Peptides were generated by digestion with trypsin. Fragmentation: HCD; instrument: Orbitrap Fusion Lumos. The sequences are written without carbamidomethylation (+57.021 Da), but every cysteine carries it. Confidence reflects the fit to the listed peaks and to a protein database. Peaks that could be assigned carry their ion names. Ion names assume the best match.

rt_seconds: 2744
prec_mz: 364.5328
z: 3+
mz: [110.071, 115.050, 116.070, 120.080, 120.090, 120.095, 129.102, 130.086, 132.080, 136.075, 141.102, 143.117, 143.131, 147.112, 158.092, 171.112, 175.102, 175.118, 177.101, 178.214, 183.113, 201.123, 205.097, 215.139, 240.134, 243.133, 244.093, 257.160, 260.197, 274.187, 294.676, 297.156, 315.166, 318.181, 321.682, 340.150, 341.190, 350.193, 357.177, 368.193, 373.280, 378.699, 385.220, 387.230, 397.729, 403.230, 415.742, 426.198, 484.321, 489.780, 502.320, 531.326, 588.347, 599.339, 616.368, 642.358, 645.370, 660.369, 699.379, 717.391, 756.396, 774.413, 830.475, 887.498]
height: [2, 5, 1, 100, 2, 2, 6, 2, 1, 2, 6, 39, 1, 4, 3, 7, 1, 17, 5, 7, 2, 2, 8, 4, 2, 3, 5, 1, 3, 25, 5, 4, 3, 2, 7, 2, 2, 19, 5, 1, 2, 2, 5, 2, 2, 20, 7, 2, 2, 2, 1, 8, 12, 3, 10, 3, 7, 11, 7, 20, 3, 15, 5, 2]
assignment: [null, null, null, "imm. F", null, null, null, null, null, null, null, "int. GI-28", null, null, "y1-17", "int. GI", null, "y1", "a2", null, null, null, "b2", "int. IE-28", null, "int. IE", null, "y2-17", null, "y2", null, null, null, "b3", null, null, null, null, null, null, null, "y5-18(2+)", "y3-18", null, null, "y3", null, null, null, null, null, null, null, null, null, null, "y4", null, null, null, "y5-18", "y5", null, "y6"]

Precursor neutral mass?
1090.577 Da. Working: subtract the proton mass 1.00728 from the m/z, then multiply by 3.

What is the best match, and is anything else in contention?
FGIEK[GG]EVR, high, 99%

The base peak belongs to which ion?
That peak, m/z 120.080, is imm. F: the immonium ion of phenylalanine.

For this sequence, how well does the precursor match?
-0.5 ppm, based on a calculated m/z of 364.5330.